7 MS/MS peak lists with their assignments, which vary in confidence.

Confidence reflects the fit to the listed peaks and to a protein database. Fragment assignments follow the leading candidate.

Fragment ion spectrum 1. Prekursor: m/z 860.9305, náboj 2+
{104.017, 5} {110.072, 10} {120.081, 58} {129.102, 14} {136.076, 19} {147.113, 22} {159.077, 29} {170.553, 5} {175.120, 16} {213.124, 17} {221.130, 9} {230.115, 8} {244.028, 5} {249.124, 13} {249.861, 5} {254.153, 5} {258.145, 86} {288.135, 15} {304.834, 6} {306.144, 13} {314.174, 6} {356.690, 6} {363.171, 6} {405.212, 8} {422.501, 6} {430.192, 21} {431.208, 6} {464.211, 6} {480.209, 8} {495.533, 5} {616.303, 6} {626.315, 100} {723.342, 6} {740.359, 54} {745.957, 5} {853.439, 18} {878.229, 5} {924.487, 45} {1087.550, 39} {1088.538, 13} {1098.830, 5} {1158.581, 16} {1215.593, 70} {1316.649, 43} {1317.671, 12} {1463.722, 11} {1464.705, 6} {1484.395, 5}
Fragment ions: y6 at 626.315, b3 at 258.145, y12 at 1215.593, imm(F) at 120.081, y7 at 740.359, y9 at 924.487, y13 at 1316.649, y10 at 1087.550, b2 at 159.077, y1 at 147.113, y4 at 430.192, imm(Y) at 136.076, y8 at 853.439, y11 at 1158.581, internal FTG-H2O at 288.135, y1-H2O at 129.102, internal FT at 249.124, internal FTG at 306.144, y14 at 1463.722, internal FT-CO at 221.130, b4 at 405.212, internal PVN[Ammonia-loss]GE at 480.209, internal TGA at 230.115, y7-NH3 at 723.342, b7-H2O at 616.303
Peptide call: TGVFTGAYAINPVN[Ammonia-loss]GEK, 0.70

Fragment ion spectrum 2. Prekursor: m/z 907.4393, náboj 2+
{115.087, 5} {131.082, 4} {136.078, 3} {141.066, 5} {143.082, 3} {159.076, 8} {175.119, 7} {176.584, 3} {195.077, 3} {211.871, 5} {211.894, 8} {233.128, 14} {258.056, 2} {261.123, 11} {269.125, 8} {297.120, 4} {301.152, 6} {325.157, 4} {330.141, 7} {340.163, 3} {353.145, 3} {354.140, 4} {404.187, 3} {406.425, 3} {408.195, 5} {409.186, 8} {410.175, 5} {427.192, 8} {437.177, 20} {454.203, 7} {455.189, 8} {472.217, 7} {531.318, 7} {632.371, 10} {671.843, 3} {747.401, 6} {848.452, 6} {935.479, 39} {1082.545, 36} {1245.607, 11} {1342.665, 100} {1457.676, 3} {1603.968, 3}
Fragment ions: y12 at 1342.665, y9 at 935.479, y10 at 1082.545, internal PY-CO at 233.128, internal PY at 261.123, y11 at 1245.607, y6 at 632.371, internal GT at 159.076, internal GNP at 269.125, b6-NH3 at 455.189, b6 at 472.217, b6-H2O at 454.203, y1 at 175.119, internal GTGN at 330.141, y5 at 531.318, y7 at 747.401, y8 at 848.452, b4 at 301.152, internal PYF at 408.195, internal GT-H2O at 141.066, a2 at 115.087, internal GT-CO at 131.082, y12++ at 671.843, b5-H2O at 340.163, b2 at 143.082, imm(Y) at 136.078
Peptide call: AAGTGNPYFSTDTTAALR, 0.99
Elemental formula: C78H120N22O28 | Theoretical neutral mass: 1812.8642 Da | Precursor error: -0.1 ppm | Termini: one end was not made by the enzyme

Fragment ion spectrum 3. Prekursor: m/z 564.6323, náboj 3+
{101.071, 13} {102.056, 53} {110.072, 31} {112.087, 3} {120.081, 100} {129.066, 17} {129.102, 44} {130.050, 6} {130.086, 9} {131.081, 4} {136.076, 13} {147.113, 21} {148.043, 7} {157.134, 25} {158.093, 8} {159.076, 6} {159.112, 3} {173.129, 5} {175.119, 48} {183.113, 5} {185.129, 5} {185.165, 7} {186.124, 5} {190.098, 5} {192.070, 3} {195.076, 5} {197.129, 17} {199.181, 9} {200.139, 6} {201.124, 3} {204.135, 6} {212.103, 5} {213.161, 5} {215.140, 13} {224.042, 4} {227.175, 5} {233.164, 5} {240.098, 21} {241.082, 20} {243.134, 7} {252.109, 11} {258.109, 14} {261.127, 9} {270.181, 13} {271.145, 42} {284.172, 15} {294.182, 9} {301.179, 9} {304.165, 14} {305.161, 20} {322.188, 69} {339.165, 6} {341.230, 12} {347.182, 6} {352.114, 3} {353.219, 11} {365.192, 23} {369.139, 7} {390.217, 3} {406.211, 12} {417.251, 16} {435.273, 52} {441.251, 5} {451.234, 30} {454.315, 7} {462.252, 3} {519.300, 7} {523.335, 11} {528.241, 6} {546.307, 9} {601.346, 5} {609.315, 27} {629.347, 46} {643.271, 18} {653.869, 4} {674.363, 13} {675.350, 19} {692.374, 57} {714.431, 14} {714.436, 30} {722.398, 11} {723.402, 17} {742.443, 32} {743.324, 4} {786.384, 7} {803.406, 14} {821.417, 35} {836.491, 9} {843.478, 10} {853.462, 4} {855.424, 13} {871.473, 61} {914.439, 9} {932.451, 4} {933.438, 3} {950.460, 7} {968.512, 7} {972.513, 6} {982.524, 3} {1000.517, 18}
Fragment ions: nothing assigned
Peptide call: none found

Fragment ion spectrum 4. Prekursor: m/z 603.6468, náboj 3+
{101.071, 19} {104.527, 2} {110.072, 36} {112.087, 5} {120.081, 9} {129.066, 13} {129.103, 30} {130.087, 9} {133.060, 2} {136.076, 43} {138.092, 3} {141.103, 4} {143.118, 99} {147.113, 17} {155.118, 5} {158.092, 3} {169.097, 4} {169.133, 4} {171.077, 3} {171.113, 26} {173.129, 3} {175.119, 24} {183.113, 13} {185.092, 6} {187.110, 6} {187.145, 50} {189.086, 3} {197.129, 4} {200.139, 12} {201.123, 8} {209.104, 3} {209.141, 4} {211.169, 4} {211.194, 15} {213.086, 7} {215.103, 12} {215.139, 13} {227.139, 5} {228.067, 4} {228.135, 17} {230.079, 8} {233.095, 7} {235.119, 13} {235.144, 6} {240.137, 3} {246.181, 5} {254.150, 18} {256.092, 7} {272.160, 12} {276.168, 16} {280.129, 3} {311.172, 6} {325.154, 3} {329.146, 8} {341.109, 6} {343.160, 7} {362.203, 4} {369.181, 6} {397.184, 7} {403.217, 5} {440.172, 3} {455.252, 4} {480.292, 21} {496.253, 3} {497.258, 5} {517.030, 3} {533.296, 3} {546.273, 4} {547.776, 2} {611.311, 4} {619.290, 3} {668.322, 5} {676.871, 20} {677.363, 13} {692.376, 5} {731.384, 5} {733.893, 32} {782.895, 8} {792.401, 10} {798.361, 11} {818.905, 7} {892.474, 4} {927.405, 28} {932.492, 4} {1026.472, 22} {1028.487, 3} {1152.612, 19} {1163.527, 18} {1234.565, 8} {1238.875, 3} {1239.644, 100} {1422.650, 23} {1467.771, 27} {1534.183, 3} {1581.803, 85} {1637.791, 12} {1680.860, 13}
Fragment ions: y11 at 1239.644, y14 at 1581.803, imm(Y) at 136.076, y13++ at 733.893, y1 at 175.119, y12++ at 676.871, y10 at 1152.612, a2 at 101.071, b3 at 228.135, y15 at 1680.860, b2 at 129.066, a3 at 200.139, y14-NH3++ at 782.895, internal VDN at 329.146, b4 at 343.160, imm(R-NH3) at 112.087, y7-NH3 at 892.474, y7++ at 455.252, y9++ at 533.296, b4-H2O at 325.154, y1-NH3 at 158.092, b5-NH3 at 440.172
Peptide call: GAVDNLSSGVTTYVNRR, 0.99
Elemental formula: C75H125N25O27 | Theoretical neutral mass: 1807.9177 Da | Precursor error: +0.5 ppm | Termini: one end was not made by the enzyme

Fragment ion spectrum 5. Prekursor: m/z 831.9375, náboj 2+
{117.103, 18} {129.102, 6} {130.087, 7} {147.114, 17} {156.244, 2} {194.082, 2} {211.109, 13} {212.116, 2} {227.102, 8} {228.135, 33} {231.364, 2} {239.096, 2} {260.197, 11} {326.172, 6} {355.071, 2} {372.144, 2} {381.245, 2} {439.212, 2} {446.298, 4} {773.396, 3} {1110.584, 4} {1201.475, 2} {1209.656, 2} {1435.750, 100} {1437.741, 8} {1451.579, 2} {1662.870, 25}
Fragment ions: y12 at 1435.750, b2 at 228.135, prec at 1662.870, y1 at 147.114, b2-NH3 at 211.109, y2 at 260.197, internal PE at 227.102, y1-NH3 at 130.087, internal PEV at 326.172, y1-H2O at 129.102, y4 at 446.298, y9 at 1110.584, y13-H2O++ at 773.396, y10 at 1209.656
Peptide call: VQPEVWDVLESVIK + a sodium ion in place of a proton (+21.982 Da) (site open), 0.40

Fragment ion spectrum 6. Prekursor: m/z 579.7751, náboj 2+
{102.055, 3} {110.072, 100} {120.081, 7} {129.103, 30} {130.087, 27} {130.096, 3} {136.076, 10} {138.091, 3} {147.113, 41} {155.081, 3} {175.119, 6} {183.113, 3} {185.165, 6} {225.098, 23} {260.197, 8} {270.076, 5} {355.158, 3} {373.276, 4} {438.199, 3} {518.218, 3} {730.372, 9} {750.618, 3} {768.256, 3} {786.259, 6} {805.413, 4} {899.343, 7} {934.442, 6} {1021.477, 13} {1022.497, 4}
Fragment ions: imm(H) at 110.072, y1 at 147.113, y1-H2O at 129.103, y1-NH3 at 130.087, b2 at 225.098, y9 at 1021.477, imm(Y) at 136.076, y2 at 260.197, b8 at 899.343, b7 at 786.259, y8 at 934.442, y7 at 805.413, y3 at 373.276, imm(E) at 102.055, b7-H2O at 768.256
Peptide call: HSEYGN[Ammonia-loss]DLLK, 0.70

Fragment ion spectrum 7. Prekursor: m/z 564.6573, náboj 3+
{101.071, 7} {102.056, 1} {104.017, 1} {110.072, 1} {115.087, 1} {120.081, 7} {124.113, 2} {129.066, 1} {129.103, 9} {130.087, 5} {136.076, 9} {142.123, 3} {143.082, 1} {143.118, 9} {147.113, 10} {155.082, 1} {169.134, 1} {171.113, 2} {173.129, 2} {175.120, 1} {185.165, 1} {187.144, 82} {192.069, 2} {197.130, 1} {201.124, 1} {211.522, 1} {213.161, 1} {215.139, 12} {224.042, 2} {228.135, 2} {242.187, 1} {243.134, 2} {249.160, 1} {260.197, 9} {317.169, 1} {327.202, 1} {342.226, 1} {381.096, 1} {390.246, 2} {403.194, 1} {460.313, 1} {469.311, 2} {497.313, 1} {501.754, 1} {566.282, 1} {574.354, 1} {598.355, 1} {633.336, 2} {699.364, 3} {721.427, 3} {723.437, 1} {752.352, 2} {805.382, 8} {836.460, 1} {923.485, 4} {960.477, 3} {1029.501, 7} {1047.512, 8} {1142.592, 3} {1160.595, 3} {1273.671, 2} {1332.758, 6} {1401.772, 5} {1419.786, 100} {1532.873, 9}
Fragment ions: nothing assigned
Peptide call: not identified

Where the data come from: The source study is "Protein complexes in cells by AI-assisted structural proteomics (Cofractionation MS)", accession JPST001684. The sample analysed here came from Bacillus subtilis subsp. subtilis str. 168. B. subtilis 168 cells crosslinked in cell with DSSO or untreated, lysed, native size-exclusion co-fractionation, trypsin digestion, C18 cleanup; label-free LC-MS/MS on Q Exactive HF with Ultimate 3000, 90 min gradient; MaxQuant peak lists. Digestion enzyme: trypsin.